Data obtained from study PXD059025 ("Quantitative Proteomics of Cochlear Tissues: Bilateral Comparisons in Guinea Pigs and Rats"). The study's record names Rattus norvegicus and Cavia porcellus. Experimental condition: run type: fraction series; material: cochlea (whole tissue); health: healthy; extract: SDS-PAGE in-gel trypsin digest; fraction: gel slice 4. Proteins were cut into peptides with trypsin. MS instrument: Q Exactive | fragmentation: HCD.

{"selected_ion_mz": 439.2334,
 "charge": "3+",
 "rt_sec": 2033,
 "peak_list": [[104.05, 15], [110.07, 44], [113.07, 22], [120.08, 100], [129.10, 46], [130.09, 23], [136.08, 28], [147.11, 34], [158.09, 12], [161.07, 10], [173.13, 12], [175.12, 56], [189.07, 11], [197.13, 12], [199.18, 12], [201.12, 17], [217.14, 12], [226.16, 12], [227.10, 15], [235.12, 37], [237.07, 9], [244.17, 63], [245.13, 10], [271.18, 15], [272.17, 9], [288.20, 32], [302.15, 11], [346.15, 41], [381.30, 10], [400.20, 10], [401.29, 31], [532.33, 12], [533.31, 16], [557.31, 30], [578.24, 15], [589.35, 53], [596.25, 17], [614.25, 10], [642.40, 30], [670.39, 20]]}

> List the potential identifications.
HPEYSIGMLLR [99%]

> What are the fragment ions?
immonium M at 104.05; immonium H at 110.07; immonium Y at 136.08; y1-NH3+ at 158.09; internal-GM-CO at 161.07; internal-SI-CO at 173.13; y1+ at 175.12; internal-GM at 189.07; internal-SI at 201.12; internal-PE at 227.10; b2+ at 235.12; y2-NH3+ at 271.18; y2+ at 288.20; internal-IGM at 302.15; b3-H2O+ at 346.15; y3+ at 401.29; y4+ at 532.33; y5+ at 589.35; b5-H2O+ at 596.25; b5+ at 614.25

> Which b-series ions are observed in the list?
b2 and b5.

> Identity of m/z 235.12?
m/z 235.12 is assigned as b2+, that is, the first 2 residues (HP), charge 1+.

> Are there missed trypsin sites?
None were missed.

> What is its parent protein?
Albumin (ALB, Q6WDN9, Cavia porcellus), residues 362 to 372.